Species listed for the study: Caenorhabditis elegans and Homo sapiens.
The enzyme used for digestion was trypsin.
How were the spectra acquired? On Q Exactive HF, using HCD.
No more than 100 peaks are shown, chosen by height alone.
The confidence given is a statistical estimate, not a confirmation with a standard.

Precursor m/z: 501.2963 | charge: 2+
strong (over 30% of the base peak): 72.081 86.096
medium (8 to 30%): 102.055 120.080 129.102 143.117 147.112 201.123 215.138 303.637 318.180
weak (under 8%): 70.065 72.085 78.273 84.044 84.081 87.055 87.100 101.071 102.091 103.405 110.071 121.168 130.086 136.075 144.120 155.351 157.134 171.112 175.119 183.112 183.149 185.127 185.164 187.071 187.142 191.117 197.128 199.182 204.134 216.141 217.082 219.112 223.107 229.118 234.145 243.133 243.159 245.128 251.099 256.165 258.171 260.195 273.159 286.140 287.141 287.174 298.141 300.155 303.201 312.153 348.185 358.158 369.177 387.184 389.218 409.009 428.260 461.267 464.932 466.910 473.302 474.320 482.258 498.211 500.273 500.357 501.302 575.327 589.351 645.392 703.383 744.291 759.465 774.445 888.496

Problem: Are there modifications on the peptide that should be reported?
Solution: No modification to report.

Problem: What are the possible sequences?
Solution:
1. LEGIDTILK (99%)

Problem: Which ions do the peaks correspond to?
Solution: imm(E-18) = 84.044, imm(K-17) = 84.081, imm(L/I) = 86.096, imm(L/I) isotope = 87.100, imm(E) = 102.055, y(1)-18 = 129.102, y(1)-17 = 130.086, y(1) = 147.112, a(2) = 215.138, a(2) isotope = 216.141, b(2) = 243.133, y(2) = 260.195, int. GID = 286.140, b(3) = 300.155, int. GIDT = 387.184, y(4) = 474.320, y(5) = 589.351, y(7) = 759.465, y(8) = 888.496
Further peaks fit a co-eluting peptide: DLEALLNSK [z=2] - b(2) = 229.118, y(2) = 234.145, y(3) = 348.185, b(3) = 358.158, y(4) = 461.267, y(6) = 645.392